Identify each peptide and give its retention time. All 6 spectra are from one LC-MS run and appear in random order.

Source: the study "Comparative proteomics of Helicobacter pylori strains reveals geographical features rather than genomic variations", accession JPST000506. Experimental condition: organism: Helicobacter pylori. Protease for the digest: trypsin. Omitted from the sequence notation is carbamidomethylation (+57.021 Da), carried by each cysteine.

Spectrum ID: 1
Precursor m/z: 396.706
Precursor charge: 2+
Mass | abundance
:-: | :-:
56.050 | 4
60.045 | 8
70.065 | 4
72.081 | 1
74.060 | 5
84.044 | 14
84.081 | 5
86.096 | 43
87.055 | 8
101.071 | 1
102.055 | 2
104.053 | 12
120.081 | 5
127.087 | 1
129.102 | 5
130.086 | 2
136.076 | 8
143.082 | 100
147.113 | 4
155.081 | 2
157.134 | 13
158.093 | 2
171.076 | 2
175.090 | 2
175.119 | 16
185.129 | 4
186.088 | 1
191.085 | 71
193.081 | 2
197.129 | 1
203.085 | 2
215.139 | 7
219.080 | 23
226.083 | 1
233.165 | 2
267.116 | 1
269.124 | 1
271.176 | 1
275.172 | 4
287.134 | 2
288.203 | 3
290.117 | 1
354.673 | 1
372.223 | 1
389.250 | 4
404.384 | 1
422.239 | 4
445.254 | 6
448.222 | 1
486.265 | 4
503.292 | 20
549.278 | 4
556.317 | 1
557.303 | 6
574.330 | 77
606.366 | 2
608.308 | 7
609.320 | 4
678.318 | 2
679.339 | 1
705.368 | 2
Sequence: SMANTLR [99%]
Explained peaks: a1 at 60.045, immonium T at 74.060, immonium L/I at 86.096, immonium N at 87.055, immonium M at 104.053, y1-NH3 at 158.093, MA-CO internal at 175.090, y1 at 175.119, AN internal at 186.088, a2 at 191.085, TL-H2O internal at 197.129, MA internal at 203.085, TL internal at 215.139, b2 at 219.080, ANT-H2O internal at 269.124, y2-NH3 at 271.176, ANT internal at 287.134, y2 at 288.203, b3 at 290.117, y3-NH3 at 372.223, y3 at 389.250, y4-NH3 at 486.265, y4 at 503.292, y5-H2O at 556.317, y5-NH3 at 557.303, y5 at 574.330, y6 at 705.368
Elution time: 99.5 minutes

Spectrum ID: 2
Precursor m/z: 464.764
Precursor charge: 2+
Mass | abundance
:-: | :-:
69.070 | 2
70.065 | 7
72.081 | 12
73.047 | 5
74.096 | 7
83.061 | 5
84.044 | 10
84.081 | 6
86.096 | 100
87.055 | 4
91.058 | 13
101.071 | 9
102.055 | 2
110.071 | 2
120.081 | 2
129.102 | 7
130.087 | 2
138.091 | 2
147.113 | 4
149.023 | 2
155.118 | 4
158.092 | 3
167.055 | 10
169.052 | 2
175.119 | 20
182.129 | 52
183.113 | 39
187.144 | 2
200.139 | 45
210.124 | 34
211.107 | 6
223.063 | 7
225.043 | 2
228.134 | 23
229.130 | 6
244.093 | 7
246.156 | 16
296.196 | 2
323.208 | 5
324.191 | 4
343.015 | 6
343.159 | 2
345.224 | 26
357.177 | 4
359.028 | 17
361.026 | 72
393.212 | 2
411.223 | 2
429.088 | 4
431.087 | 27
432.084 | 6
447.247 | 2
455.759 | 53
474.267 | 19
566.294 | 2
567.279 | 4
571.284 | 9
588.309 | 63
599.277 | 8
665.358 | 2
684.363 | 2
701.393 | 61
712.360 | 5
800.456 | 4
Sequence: QVINEVAR [99%]
Explained peaks: immonium V at 72.081, immonium E-H2O at 84.044, immonium L/I at 86.096, immonium N at 87.055, a1 at 101.071, immonium E at 102.055, y1-NH3 at 158.092, y1 at 175.119, a2 at 200.139, b2-H2O at 210.124, b2-NH3 at 211.107, b2 at 228.134, y2-NH3 at 229.130, NE internal at 244.093, y2 at 246.156, b3-H2O at 323.208, b3-NH3 at 324.191, NEV internal at 343.159, y3 at 345.224, INE internal at 357.177, precursor-H2O(2+) at 455.759, y4 at 474.267, b5-H2O at 566.294, b5-NH3 at 567.279, y5-NH3 at 571.284, y5 at 588.309, b6-H2O at 665.358, y6-NH3 at 684.363, y6 at 701.393, y7 at 800.456
Elution time: 119.0 minutes

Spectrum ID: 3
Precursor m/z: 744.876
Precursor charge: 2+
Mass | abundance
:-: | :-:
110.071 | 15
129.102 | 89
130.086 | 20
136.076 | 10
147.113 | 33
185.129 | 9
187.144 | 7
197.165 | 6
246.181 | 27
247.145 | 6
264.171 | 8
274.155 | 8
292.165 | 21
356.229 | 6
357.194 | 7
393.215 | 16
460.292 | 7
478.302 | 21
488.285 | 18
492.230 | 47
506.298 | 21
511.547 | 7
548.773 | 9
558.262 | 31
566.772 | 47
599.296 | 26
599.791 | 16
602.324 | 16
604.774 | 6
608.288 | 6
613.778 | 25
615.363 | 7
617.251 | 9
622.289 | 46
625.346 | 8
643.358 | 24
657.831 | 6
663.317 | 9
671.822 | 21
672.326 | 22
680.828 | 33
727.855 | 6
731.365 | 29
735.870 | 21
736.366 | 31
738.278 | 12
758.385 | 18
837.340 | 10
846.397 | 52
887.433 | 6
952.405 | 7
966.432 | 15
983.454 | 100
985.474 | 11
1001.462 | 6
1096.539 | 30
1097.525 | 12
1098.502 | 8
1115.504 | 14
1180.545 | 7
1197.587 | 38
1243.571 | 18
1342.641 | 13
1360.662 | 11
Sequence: KYTIHDENNQVK [99%]
Explained peaks: immonium H at 110.071, y1-H2O at 129.102, y1-NH3 at 130.086, immonium Y at 136.076, y1 at 147.113, y2 at 246.181, a2 at 264.171, b2-H2O at 274.155, b2 at 292.165, y3-H2O at 356.229, b3 at 393.215, a4 at 478.302, y4 at 488.285, y8(2+) at 492.230, b4 at 506.298, y9(2+) at 548.773, b9(2+) at 558.262, y10(2+) at 599.296, y5 at 602.324, b10-NH3(2+) at 613.778, a5 at 615.363, b10(2+) at 622.289, b5-H2O at 625.346, b5 at 643.358, b11-NH3(2+) at 663.317, b11(2+) at 671.822, b11(2+) iso1 at 672.326, y11(2+) at 680.828, y6 at 731.365, precursor-H2O(2+) at 735.870, precursor-NH3(2+) at 736.366, b6 at 758.385, y7 at 846.397, b7 at 887.433, y8-NH3 at 966.432, y8 at 983.454, b8 at 1001.462, y9 at 1096.539, b9 at 1115.504, y10 at 1197.587, b10 at 1243.571, b11 at 1342.641, y11 at 1360.662
Elution time: 89.0 minutes

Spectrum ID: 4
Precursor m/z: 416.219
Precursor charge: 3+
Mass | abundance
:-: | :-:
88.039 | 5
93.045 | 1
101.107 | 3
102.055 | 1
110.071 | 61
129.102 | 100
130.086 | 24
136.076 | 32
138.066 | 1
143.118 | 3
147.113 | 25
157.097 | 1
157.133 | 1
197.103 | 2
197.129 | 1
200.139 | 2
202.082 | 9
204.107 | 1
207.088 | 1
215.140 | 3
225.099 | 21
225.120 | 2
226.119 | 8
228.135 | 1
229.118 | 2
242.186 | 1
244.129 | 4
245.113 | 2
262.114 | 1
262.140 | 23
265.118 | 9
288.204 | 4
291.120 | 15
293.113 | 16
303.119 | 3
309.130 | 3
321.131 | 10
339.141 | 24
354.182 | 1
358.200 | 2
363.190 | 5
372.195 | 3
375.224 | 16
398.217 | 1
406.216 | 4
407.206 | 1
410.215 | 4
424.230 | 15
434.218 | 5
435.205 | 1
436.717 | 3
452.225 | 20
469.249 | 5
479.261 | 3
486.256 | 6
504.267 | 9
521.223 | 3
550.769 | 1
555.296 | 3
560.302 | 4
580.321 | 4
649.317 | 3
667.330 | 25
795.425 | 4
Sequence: HSNIKYELDK [99%]
Explained peaks: immonium D at 88.039, immonium K at 101.107, immonium E at 102.055, immonium H at 110.071, y1-H2O at 129.102, y1-NH3 at 130.086, immonium Y at 136.076, y1 at 147.113, a2 at 197.103, NI-CO internal at 200.139, SN internal at 202.082, b2-H2O at 207.088, b2 at 225.099, NI internal at 228.135, LD internal at 229.118, IK internal at 242.186, y2-H2O at 244.129, y2-NH3 at 245.113, y2 at 262.140, YE-CO internal at 265.118, YE internal at 293.113, b3-H2O at 321.131, b3 at 339.141, y3-NH3 at 358.200, b6-H2O(2+) at 363.190, b6(2+) at 372.195, y3 at 375.224, y6(2+) at 398.217, precursor-H2O(3+) at 410.215, a4 at 424.230, b4-H2O at 434.218, b7(2+) at 436.717, b4 at 452.225, y4-H2O at 486.256, y4 at 504.267, YELD internal at 521.223, b9(2+) at 550.769, y9(2+) at 555.296, b5 at 580.321, y5-H2O at 649.317, y5 at 667.330, y6 at 795.425
Elution time: 108.0 minutes

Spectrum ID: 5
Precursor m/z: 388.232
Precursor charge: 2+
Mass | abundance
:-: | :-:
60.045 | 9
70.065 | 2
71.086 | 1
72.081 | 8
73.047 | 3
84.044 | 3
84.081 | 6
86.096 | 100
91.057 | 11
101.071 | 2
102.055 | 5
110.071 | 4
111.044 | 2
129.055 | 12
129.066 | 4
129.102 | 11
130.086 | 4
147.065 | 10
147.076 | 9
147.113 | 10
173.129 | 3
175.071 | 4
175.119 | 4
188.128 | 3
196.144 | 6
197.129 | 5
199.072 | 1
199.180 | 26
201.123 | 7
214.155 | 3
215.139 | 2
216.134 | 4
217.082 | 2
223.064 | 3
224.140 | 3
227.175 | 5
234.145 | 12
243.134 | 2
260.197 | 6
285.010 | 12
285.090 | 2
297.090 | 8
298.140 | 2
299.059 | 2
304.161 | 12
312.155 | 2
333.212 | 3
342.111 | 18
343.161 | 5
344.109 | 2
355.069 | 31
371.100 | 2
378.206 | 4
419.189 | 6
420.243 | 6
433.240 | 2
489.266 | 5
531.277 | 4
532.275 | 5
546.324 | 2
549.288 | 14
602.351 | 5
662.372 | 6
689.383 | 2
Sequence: LLESVSK [99%]
Explained peaks: immonium S at 60.045, immonium V at 72.081, immonium E-H2O at 84.044, immonium K-NH3 at 84.081, immonium L/I at 86.096, immonium E at 102.055, y1-H2O at 129.102, y1-NH3 at 130.086, y1 at 147.113, ES-H2O internal at 199.072, a2 at 199.180, LE-CO internal at 215.139, y2-H2O at 216.134, ES internal at 217.082, b2 at 227.175, y2 at 234.145, LE internal at 243.134, y3 at 333.212, y4 at 420.243, y5-H2O at 531.277, y5 at 549.288, y6 at 662.372
Elution time: 115.3 minutes

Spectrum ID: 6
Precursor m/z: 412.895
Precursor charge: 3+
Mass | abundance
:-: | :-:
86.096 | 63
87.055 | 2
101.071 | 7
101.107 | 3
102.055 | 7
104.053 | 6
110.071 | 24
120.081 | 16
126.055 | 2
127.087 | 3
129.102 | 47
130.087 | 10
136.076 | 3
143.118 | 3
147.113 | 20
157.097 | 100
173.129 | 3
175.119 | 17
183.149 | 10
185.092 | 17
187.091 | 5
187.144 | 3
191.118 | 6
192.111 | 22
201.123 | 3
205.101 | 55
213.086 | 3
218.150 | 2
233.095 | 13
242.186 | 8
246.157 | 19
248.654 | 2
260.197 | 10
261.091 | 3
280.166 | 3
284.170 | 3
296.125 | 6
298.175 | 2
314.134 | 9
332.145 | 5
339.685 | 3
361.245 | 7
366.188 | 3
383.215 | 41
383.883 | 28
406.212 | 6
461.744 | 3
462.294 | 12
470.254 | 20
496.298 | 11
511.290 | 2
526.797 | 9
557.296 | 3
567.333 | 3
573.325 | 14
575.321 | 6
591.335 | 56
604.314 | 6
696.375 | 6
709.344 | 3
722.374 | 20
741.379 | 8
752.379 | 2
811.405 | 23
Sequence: SPLKDEAIHAR [99%]
Explained peaks: immonium L/I at 86.096, immonium K at 101.107, immonium E at 102.055, immonium H at 110.071, a2 at 157.097, y1 at 175.119, b2 at 185.092, y3(2+) at 192.111, LK internal at 242.186, y2 at 246.157, y4(2+) at 248.654, b3-H2O at 280.166, y5(2+) at 284.170, b3 at 298.175, y6-H2O(2+) at 339.685, y3-NH3 at 366.188, y3 at 383.215, y10(3+) at 383.883, y7(2+) at 406.212, y8-NH3(2+) at 461.744, y8(2+) at 470.254, y4 at 496.298, y9(2+) at 526.797, y5 at 567.333, y10(2+) at 575.321, y6 at 696.375, b7 at 741.379, y7 at 811.405
Elution time: 103.1 minutes